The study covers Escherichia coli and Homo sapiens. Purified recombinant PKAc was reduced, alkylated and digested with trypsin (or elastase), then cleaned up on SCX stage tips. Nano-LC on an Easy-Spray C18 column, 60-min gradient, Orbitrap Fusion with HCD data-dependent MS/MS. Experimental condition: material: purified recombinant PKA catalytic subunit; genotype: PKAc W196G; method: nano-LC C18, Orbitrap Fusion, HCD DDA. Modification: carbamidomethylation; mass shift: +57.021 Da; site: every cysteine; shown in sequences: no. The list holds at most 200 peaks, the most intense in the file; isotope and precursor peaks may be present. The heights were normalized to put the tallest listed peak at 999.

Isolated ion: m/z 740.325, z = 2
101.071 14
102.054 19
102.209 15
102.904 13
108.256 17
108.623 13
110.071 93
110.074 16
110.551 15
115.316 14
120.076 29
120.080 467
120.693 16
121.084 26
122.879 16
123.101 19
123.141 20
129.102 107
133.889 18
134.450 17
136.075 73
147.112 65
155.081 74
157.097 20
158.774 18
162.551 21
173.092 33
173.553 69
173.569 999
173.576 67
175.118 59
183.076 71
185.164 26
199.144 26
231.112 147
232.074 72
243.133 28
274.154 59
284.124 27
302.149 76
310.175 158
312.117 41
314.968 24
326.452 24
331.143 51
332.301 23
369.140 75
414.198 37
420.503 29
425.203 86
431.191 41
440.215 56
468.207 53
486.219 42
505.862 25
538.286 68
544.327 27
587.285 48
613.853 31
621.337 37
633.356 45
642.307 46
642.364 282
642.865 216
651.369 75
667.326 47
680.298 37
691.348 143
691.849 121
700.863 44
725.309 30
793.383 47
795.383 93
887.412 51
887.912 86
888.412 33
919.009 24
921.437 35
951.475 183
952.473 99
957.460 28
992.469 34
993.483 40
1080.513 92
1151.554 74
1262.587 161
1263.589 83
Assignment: FT(ph)AEGVQEIDYK, firm
PTMs: phosphorylation on T2; Calculated monoisotopic mass: 1478.6330 Da; Matched intensity: 34%; Backbone bonds with an ion: 9 of 11; Measured neutral mass: 1478.635 Da
Peak identities:
immonium Q	101.071
immonium E	102.054
immonium F	120.080
immonium F isotope	121.084
y1-H2O	129.102
immonium Y	136.075
y1	147.112
b2-H3PO4	231.112
b3-H3PO4	302.149
y2	310.175
EGVQ internal	414.198
y3	425.203
b4-H3PO4	431.191
QEID internal	486.219
y4	538.286
b6-H3PO4	587.285
y5	667.326
y6	795.383
y8	951.475
y8 isotope	952.473
b9-H3PO4	957.460
y9	1080.513
y10	1151.554